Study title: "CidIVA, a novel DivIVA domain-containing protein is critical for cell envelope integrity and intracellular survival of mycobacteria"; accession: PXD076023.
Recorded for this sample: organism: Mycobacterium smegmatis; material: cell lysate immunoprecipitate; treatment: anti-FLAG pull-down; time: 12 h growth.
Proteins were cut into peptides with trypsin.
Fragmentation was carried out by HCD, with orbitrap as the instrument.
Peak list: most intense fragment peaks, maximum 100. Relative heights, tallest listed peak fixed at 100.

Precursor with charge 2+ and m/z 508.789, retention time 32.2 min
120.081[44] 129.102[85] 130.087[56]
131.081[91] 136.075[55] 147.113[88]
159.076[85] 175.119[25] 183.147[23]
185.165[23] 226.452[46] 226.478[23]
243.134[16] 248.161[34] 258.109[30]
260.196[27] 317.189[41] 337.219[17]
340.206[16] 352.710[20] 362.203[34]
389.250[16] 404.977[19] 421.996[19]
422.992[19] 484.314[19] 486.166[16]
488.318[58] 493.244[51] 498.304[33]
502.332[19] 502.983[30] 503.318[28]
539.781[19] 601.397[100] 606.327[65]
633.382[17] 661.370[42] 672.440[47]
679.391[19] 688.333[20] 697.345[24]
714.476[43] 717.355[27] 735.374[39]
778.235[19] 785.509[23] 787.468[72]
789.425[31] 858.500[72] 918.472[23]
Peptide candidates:
#1 SAADALVTLR: 99%
Mods: none
Formula: C43H77N13O15
Calculated mass: 1015.5662 Da
Share of listed intensity explained: 31%
Bonds covered: 7 of 9
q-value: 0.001
Identified fragments: 601.397 (y(5)); 131.081 (a(2)); 159.076 (b(2)); 787.468 (y(7)); 858.500 (y(8)); 488.318 (y(4)); 672.440 (y(6)); 258.109 (int(AAD)); 175.119 (y(1)); 389.250 (y(3))